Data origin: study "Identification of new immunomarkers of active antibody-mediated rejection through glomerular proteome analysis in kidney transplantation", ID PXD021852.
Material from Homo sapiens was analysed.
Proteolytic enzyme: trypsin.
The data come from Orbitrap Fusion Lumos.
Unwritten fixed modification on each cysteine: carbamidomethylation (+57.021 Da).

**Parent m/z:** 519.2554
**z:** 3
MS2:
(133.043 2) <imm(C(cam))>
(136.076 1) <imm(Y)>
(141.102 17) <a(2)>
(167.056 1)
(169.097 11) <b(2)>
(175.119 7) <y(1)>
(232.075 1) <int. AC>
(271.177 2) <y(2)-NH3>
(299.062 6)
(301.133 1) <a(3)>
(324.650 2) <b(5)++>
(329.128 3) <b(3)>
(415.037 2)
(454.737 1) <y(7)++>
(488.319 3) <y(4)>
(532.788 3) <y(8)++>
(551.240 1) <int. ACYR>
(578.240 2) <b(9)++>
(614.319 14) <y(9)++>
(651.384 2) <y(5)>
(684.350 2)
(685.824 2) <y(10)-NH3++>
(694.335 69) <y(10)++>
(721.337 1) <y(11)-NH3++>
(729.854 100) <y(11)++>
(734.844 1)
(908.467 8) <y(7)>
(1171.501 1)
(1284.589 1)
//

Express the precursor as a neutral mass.
1554.744 Da = 3 × (m/z − 1.00728).

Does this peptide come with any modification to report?
No.

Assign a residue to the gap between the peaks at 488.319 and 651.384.
A difference of 163.065 is observed; it matches tyrosine (Y), residue mass 163.063.

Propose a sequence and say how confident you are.
PACYRPCYSILR (99%)

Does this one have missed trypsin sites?
The peptide contains none.

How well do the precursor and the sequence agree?
Computed m/z 519.2551, giving +0.5 ppm error.